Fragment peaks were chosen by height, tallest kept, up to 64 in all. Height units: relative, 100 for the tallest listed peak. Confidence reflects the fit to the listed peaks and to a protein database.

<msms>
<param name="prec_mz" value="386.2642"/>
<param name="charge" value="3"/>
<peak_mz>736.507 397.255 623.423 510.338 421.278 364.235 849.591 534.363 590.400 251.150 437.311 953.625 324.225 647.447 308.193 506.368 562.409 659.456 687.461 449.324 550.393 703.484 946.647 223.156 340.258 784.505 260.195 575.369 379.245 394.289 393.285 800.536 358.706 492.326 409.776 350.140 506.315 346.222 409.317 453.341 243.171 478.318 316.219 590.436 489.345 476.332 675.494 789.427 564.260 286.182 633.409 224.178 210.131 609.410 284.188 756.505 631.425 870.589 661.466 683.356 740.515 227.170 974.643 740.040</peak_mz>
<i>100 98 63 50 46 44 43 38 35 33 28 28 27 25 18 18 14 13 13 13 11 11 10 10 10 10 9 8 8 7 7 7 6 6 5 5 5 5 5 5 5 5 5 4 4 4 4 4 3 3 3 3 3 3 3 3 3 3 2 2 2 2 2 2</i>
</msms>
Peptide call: LPPILIIHLK
Confidence: secure
Mods: none
Precursor mass error: -3.1 ppm
Explained intensity: 74%
From protein: Ubiquitin carboxyl-terminal hydrolase 32 (Usp32, F8VPZ3)
Position in protein: 1274-1283
Precursor neutral mass: 1155.771 Da
Residues the ladder does not order: L1-P2, L9-K10
Fragment matches: 223.156 int IH-CO | 243.171 y2-NH3 | 251.150 int IH | 260.195 y2 | 308.193 b3 | 316.219 y8(3+) | 324.225 int PIL | 340.258 int ILI | 364.235 int IIH | 379.245 y3-H2O | 393.285 a4 | 397.255 y3 | 421.278 b4 | 437.311 int PILI | 453.341 int ILII | 492.326 y4-H2O | 506.368 a5 | 510.338 y4 | 534.363 b5 | 550.393 int PILII | 623.423 y5 | 647.447 b6 | 736.507 y6 | 849.591 y7 | 946.647 y8

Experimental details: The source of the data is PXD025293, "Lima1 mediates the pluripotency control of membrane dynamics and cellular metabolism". The biological source of the sample is Mus musculus. The sample: treatment: proximity-dependent biotinylation of Lima1 interactors; extract: anti-biotin antibody enrichment of biotinylated peptides. Digestion of the proteins employed trypsin. The mass spectrometer was timsTOF Pro. Fragment m/z values are singly charged equivalents where a charge could be assigned, and as recorded otherwise.